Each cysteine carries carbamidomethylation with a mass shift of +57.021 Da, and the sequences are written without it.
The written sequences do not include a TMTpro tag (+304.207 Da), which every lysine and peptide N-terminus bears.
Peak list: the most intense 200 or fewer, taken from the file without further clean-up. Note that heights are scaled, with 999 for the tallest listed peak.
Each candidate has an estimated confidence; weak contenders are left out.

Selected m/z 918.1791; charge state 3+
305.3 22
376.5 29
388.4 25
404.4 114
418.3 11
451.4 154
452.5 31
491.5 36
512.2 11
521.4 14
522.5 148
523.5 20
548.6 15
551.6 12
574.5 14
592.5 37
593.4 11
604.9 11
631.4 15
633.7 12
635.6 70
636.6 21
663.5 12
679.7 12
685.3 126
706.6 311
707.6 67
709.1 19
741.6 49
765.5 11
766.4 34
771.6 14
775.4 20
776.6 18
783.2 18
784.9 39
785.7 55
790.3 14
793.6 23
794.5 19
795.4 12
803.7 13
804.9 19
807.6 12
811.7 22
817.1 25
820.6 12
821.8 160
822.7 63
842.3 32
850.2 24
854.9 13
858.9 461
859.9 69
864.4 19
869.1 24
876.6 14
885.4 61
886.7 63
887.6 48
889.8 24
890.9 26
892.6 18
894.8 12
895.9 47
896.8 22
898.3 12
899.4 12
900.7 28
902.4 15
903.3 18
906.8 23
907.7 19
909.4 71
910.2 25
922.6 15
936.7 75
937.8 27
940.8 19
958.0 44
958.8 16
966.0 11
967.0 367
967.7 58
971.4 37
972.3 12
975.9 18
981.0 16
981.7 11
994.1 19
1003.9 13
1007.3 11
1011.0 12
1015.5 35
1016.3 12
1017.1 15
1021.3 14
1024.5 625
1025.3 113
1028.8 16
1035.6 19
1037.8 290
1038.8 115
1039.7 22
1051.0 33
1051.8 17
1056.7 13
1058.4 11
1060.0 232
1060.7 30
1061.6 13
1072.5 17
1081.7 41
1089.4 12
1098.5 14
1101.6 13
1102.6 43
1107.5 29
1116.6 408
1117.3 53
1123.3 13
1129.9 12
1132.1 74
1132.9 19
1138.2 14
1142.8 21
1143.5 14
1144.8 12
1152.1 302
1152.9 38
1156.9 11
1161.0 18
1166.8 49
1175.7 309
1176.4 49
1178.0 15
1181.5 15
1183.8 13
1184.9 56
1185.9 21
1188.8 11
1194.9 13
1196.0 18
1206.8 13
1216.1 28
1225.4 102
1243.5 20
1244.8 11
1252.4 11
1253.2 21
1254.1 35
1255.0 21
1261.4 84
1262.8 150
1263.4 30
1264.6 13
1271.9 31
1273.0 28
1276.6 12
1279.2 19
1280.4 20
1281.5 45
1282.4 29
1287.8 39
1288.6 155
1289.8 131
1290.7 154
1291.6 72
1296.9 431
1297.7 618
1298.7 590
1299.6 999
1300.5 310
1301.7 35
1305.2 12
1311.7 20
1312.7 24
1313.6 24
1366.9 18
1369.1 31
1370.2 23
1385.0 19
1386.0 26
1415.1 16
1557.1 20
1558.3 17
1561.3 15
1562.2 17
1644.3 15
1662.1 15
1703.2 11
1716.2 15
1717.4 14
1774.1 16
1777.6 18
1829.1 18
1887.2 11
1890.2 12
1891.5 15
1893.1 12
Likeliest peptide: VSTSNEDFSLKDDALAK 99%
Mods: only the fixed ones; Error: +1.5 ppm; Share of listed intensity explained: 30%; Bonds covered: 15 of 16; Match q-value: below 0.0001; Source protein: Probable helicase senataxin (SETX, Q7Z333); Position in protein: 758-774; Precursor neutral mass: 2751.515 Da
Peak labels: 376.5 a1 | 404.4 b1 | 451.4 y1 | 452.5 y1 iso1 | 491.5 b2 | 522.5 y2 | 523.5 y2 iso1 | 592.5 b3 | 593.4 b3 iso1 | 635.6 y3 | 685.3 y7++ | 706.6 y4 | 707.6 y4 iso1 | 741.6 y8++ | 793.6 b5 | 821.8 y5 | 822.7 y5 iso1 | 858.9 y10++ | 936.7 y6 | 937.8 y6 iso1 | 967.0 b12++ | 1024.5 b13++ | 1037.8 y13++ | 1060.0 b14++ | 1184.9 b8 | 1185.9 b8 iso1 | 1369.1 y7 | 1370.2 y7 iso1

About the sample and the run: Sample origin: Homo sapiens. Experimental condition: strain: Ramos; material: cells. Proteolysis: trypsin. For these spectra the fragmentation method was CID. Fragments were measured at unit resolution, so match them within 0.5 m/z.